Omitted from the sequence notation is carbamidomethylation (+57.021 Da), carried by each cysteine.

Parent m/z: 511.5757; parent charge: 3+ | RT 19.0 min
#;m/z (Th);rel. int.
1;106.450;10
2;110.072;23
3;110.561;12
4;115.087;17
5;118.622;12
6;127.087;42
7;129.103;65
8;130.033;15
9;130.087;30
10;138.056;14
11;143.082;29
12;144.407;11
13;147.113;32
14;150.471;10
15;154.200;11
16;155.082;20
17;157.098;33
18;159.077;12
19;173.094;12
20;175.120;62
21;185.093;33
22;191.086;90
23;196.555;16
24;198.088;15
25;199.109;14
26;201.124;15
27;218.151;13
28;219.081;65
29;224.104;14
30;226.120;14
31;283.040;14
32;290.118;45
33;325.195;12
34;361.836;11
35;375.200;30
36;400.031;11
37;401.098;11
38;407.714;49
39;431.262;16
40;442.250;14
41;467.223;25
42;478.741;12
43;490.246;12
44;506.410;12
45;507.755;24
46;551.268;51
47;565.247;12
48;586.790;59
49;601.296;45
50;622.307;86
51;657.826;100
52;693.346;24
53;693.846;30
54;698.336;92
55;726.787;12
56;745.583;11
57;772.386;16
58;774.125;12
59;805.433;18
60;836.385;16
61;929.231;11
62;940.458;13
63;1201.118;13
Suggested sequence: M(ox)AAAASAEGRPEAER (99%)
Precursor mass error: +0.2 ppm; Intensity explained: 52%; Bonds covered: 10 of 14; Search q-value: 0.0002; From protein: Spectrin beta chain (SPTB, A0A671YX31); Location: 1556-1570; Neutral mass: 1531.705 Da; Residues whose order the peaks leave open: A7-E8, G9-R10, P11-E12, A13-E14
Identified fragments: y1 = 175.120, y3 = 375.200, y5 = 601.296, y7++ = 407.714, y9++ = 507.755, y10++ = 551.268, y11++ = 586.790, y12++ = 622.307, y13++ = 657.826, y14++ = 693.346, b2 = 219.081, b3 = 290.118, b2-CH4SO = 155.082, b3-CH4SO = 226.120, a2 = 191.086, precursor-CH4SO+++ = 490.246, internal-AA-CO = 115.087, internal-AA = 143.082, internal-AS = 159.077, y14++ isotope = 693.846

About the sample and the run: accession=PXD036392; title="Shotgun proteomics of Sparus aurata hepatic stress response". Species: Sparus aurata. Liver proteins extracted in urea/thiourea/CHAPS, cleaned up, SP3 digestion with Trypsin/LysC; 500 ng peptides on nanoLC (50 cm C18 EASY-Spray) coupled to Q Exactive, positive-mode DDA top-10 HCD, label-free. Protease: trypsin. Acquired on Q Exactive.